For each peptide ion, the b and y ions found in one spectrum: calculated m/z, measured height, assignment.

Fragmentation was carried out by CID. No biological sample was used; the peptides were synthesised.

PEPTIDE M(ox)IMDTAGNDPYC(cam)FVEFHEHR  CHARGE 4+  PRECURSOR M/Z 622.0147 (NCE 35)
175.1190 | 2 "y1";
261.1267 | 55 "b2";
312.1779 | 17 "y2";
318.4911 | 23 "y7+++";
363.1775 | 19 "y5++";
367.5139 | 21 "y8+++";
392.1672 | 30 "b3";
427.6988 | 24 "y6++";
441.2205 | 28 "y3";
475.2119 | 90 "y10+++";
477.2330 | 35 "y7++";
507.5628 | 570 "y11+++";
550.7672 | 69 "y8++";
578.2794 | 109 "y4";
602.9266 | 587 "y14+++";
608.2418 | 174 "b5";
626.6057 | 6 "y15+++";
630.7826 | 85 "y9++";
660.2882 | 32 "y16+++";
679.2789 | 248 "b6";
698.6305 | 33 "y17+++";
712.3142 | 219 "y10++";
725.3478 | 61 "y5";
736.3004 | 210 "b7";
742.3107 | 31 "y18+++";
760.8406 | 1000 "y11++";
770.9799 | 22 "b19+++";
780.0054 | 44 "y19+++";
818.3541 | 362 "y12++";
850.3433 | 55 "b8";
854.3904 | 36 "y6";
903.8863 | 91 "y14++";
939.4048 | 54 "y15++";
953.4588 | 17 "y7";
965.3703 | 123 "b9";
989.9286 | 8 "y16++";
1022.9155 | 1 "b17++";
1047.4421 | 12 "y17++";
1062.4231 | 9 "b10";
1087.4368 | 1 "b18++";
1225.4863 | 3 "b11"

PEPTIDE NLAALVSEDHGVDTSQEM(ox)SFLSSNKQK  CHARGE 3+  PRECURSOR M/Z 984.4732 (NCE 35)
299.1714 | 47 "b3";
302.6743 | 2 "y5++";
346.1903 | 7 "y6++";
370.2085 | 62 "b4";
403.2664 | 16 "y3";
476.2665 | 13 "y8++";
483.2926 | 77 "b5";
517.3093 | 33 "y4";
554.2751 | 31 "b11++";
582.3610 | 82 "b6";
593.3002 | 25 "y10++";
604.3413 | 41 "y5";
657.8215 | 21 "y11++";
661.3228 | 19 "b13++";
669.3930 | 44 "b7";
691.3734 | 130 "y6";
711.8466 | 20 "b14++";
721.8508 | 38 "y12++";
755.3626 | 26 "b15++";
765.3669 | 62 "y13++";
798.4356 | 29 "b8";
804.4574 | 123 "y7";
815.8907 | 283 "y14++";
819.3919 | 23 "b16++";
873.4042 | 158 "y15++";
883.9132 | 42 "b17++";
913.4625 | 80 "b9";
922.9384 | 65 "y16++";
951.4491 | 303 "y17++";
951.5258 | 303 "y8";
957.4309 | 291 "b18++";
1000.9469 | 20 "b19++";
1019.9786 | 407 "y18++";
1038.5579 | 90 "y9";
1050.5215 | 85 "b10";
1074.4811 | 43 "b20++";
1077.4921 | 169 "y19++";
1107.5430 | 28 "b11";
1142.0133 | 205 "y20++";
1185.5293 | 1000 "y21++";
1185.5933 | 1000 "y10";
1206.6113 | 288 "b12";
1218.0552 | 99 "b23++";
1235.0636 | 820 "y22++";
1291.6056 | 514 "y23++";
1314.6359 | 37 "y11";
1321.6383 | 181 "b13";
1327.1241 | 543 "y24++";
1362.6427 | 529 "y25++";
1403.1534 | 41 "b26++";
1419.1847 | 11 "y26++";
1422.6859 | 36 "b14";
1442.6945 | 13 "y12";
1509.7180 | 19 "b15";
1529.7264 | 9 "y13";
1630.7742 | 47 "y14";
1637.7766 | 21 "b16";
1745.8010 | 12 "y15";
1766.8191 | 14 "b17";
1844.8695 | 4 "y16";
1901.8910 | 5 "y17";
1913.8545 | 7 "b18"

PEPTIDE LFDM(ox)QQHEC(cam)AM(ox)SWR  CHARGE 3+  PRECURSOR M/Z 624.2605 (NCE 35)
175.1190 | 1 "y1";
261.1598 | 54 "b2";
298.1365 | 1 "y4++";
333.6550 | 1 "y5++";
361.1983 | 3 "y2";
376.1867 | 18 "b3";
448.2303 | 26 "y3";
458.7027 | 5 "b7++";
478.1917 | 14 "y7++";
523.2221 | 20 "b4";
523.2240 | 20 "b8++";
546.7211 | 80 "y8++";
595.2657 | 35 "y4";
603.2393 | 209 "b9++";
610.7504 | 31 "y9++";
638.7579 | 17 "b10++";
651.2807 | 10 "b5";
666.3028 | 35 "y5";
674.7797 | 21 "y10++";
712.2756 | 14 "b11++";
748.2974 | 99 "y11++";
755.7916 | 7 "b12++";
779.3392 | 14 "b6";
805.8109 | 1000 "y12++";
826.3334 | 21 "y6";
848.8313 | 11 "b13++";
879.3451 | 220 "y13++";
916.3982 | 12 "b7";
955.3760 | 12 "y7";
1045.4408 | 2 "b8";
1092.4349 | 8 "y8";
1205.4714 | 2 "b9";
1276.5085 | 2 "b10"

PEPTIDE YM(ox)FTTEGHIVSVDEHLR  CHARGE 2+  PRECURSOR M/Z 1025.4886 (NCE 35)
288.2030 | 5 "y2";
311.1060 | 22 "b2";
425.2619 | 141 "y3";
458.1744 | 30 "b3";
534.2958 | 5 "y9++";
554.3045 | 552 "y4";
559.2221 | 28 "b4";
598.2762 | 13 "b10++";
602.8253 | 10 "y10++";
631.3360 | 8 "y11++";
660.2698 | 7 "b5";
669.3315 | 340 "y5";
695.8573 | 15 "y12++";
746.3812 | 50 "y13++";
768.3999 | 136 "y6";
789.3124 | 23 "b6";
796.9050 | 88 "y14++";
813.3613 | 2 "b14++";
846.3339 | 13 "b7";
855.4319 | 1000 "y7";
870.4392 | 367 "y15++";
938.4327 | 20 "b16++";
943.9569 | 46 "y16++";
954.5003 | 899 "y8";
983.3928 | 229 "b8";
1067.5844 | 454 "y9";
1096.4768 | 398 "b9";
1195.5452 | 465 "b10";
1204.6433 | 280 "y10";
1261.6648 | 630 "y11";
1282.5773 | 57 "b11";
1381.6456 | 98 "b12";
1390.7074 | 199 "y12";
1491.7550 | 148 "y13";
1496.6726 | 288 "b13";
1592.8027 | 77 "y14";
1625.7152 | 73 "b14";
1739.8711 | 49 "y15";
1762.7742 | 35 "b15";
1875.8582 | 56 "b16"

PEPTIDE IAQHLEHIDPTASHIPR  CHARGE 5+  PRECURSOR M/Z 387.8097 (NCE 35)
174.7764 | 35 "y4+++";
175.1190 | 35 "y1";
185.1284 | 84 "b2";
193.1315 | 6 "y3++";
203.7871 | 4 "y5+++";
225.6266 | 18 "b4++";
261.1487 | 20 "y7+++";
261.6610 | 20 "y4++";
272.1717 | 132 "y2";
277.1487 | 6 "b7+++";
282.1686 | 7 "b5++";
293.4996 | 196 "y8+++";
305.1770 | 25 "y5++";
313.1870 | 11 "b3";
331.8419 | 23 "y9+++";
340.6956 | 31 "y6++";
353.1857 | 1000 "b9+++";
391.2194 | 2 "y7++";
415.2194 | 131 "b7++";
415.2229 | 131 "y11+++";
419.2192 | 22 "b11+++";
439.7458 | 941 "y8++";
442.8982 | 15 "b12+++";
450.2459 | 22 "b4";
458.2371 | 35 "y12+++";
471.7614 | 18 "b8++";
471.9089 | 18 "b13+++";
495.9318 | 66 "y13+++";
497.2592 | 78 "y9++";
517.5952 | 104 "b14+++";
522.3147 | 33 "y4";
529.2749 | 110 "b9++";
541.6181 | 167 "y14+++";
553.8013 | 24 "y10++";
563.3300 | 7 "b5";
577.8013 | 5 "b10++";
584.3043 | 2 "y15+++";
587.6408 | 4 "b16+++";
607.9833 | 9 "y16+++";
609.3467 | 13 "y5";
622.3307 | 3 "y11++";
628.3251 | 16 "b11++";
680.3839 | 14 "y6";
686.8521 | 4 "y12++";
692.3726 | 5 "b6";
707.3597 | 14 "b13++";
743.3940 | 3 "y13++";
775.8892 | 1 "b14++";
781.4315 | 4 "y7";
829.4315 | 1 "b7";
832.4312 | 1 "b15++";
878.4843 | 1 "y8";
942.5156 | 1 "b8";
1057.5425 | 1 "b9"

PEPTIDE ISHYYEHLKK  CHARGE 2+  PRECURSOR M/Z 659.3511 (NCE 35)
201.1234 | 2 "b2";
275.2078 | 53 "y2";
338.1823 | 104 "b3";
388.2918 | 56 "y3";
397.1794 | 7 "b6++";
409.2320 | 2 "y6++";
465.7089 | 53 "b7++";
501.2456 | 84 "b4";
522.2509 | 60 "b8++";
525.3508 | 150 "y4";
559.2931 | 1000 "y8++";
586.2984 | 445 "b9++";
602.8091 | 395 "y9++";
654.3933 | 10 "y5";
664.3090 | 5 "b5";
793.3515 | 115 "b6";
817.4567 | 354 "y6";
930.4105 | 139 "b7";
980.5200 | 342 "y7";
1043.4945 | 239 "b8";
1117.5789 | 38 "y8";
1171.5895 | 162 "b9";
1204.6110 | 8 "y9"

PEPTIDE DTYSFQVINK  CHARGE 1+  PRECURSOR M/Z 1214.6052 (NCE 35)
374.2398 | 86 "y3";
380.1452 | 50 "b3";
467.1772 | 70 "b4";
473.3082 | 290 "y4";
601.3668 | 162 "y5";
614.2457 | 76 "b5";
742.3043 | 297 "b6";
748.4352 | 193 "y6";
835.4672 | 306 "y7";
841.3727 | 1000 "b7";
954.4567 | 305 "b8";
998.5306 | 186 "y8";
1068.4996 | 59 "b9";
1099.5782 | 725 "y9"

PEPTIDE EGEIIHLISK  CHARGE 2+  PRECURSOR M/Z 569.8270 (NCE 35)
187.0713 | 8 "b2";
234.1448 | 246 "y2";
299.1896 | 14 "y5++";
316.1139 | 232 "b3";
347.2289 | 180 "y3";
355.7316 | 45 "y6++";
412.2737 | 147 "y7++";
429.1980 | 151 "b4";
453.2582 | 5 "b8++";
460.3130 | 306 "y4";
476.7949 | 167 "y8++";
505.3057 | 334 "y9++";
542.2820 | 104 "b5";
597.3719 | 1000 "y5";
679.3409 | 140 "b6";
710.4559 | 916 "y6";
792.4250 | 129 "b7";
823.5400 | 377 "y7";
905.5091 | 317 "b8";
952.5826 | 45 "y8";
992.5411 | 122 "b9";
1009.6041 | 13 "y9"

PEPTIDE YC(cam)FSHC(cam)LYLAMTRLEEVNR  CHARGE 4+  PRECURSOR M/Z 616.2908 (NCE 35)
175.1190 | 22 "y1";
259.1401 | 6 "y4++";
289.1619 | 8 "y2";
305.8384 | 2 "y7+++";
324.1013 | 101 "b2";
348.1339 | 29 "b5++";
380.2034 | 20 "y6++";
383.2011 | 25 "y9+++";
388.2303 | 49 "y3";
428.1493 | 61 "b6++";
444.5749 | 105 "y11+++";
458.2540 | 50 "y7++";
471.1697 | 277 "b3";
484.6913 | 64 "b7++";
498.9293 | 30 "y12+++";
508.7778 | 220 "y8++";
517.2729 | 48 "y4";
558.2017 | 32 "b4";
566.2230 | 304 "b8++";
568.5879 | 35 "b13+++";
574.2980 | 601 "y9++";
606.2826 | 51 "b14+++";
609.8166 | 1000 "y10++";
622.7650 | 28 "b9++";
635.6538 | 78 "y15+++";
646.3155 | 22 "y5";
649.2968 | 21 "b15+++";
658.2836 | 91 "b10++";
664.6645 | 83 "y16+++";
666.3586 | 764 "y11++";
692.3110 | 16 "b16+++";
695.2606 | 35 "b5";
723.8038 | 33 "b11++";
725.3338 | 38 "b17+++";
747.8903 | 375 "y12++";
759.3995 | 31 "y6";
763.3481 | 30 "b18+++";
774.3276 | 29 "b12++";
804.4323 | 159 "y13++";
852.3782 | 11 "b13++";
855.2913 | 30 "b6";
884.4476 | 62 "y14++";
908.9202 | 6 "b14++";
915.5007 | 3 "y7";
952.9771 | 8 "y15++";
968.3753 | 117 "b7";
973.4415 | 17 "b15++";
996.4931 | 4 "y16++";
1016.5483 | 6 "y8";
1037.9628 | 6 "b16++";
1087.4971 | 5 "b17++";
1131.4386 | 77 "b8";
1147.5889 | 1 "y9";
1244.5227 | 3 "b9";
1315.5598 | 1 "b10"

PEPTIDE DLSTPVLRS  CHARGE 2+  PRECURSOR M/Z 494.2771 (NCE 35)
229.1183 | 295 "b2";
262.1510 | 75 "y2";
286.1818 | 68 "y5++";
316.1503 | 114 "b3";
336.7056 | 22 "y6++";
375.2350 | 43 "y3";
380.2216 | 60 "y7++";
417.1980 | 158 "b4";
436.7636 | 24 "y8++";
441.7558 | 267 "b8++";
474.3035 | 26 "y4";
514.2507 | 7 "b5";
571.3562 | 1000 "y5";
613.3192 | 20 "b6";
672.4039 | 259 "y6";
726.4033 | 41 "b7";
759.4359 | 710 "y7";
872.5200 | 1 "y8";
882.5043 | 48 "b8"

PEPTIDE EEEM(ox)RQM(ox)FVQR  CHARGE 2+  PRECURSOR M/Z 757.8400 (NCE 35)
259.0925 | 8 "b2";
303.1775 | 46 "y2";
346.1394 | 10 "b5++";
388.1351 | 6 "b3";
402.2459 | 45 "y3";
410.1687 | 18 "b6++";
549.3143 | 115 "y4";
557.2206 | 111 "b8++";
564.2761 | 1000 "y8++";
691.2715 | 163 "b5";
696.3497 | 229 "y5";
819.3301 | 53 "b6";
824.4083 | 127 "y6";
966.3655 | 38 "b7";
980.5095 | 8 "y7";
1113.4340 | 53 "b8";
1127.5448 | 8 "y8";
1212.5023 | 138 "b9";
1340.5609 | 83 "b10"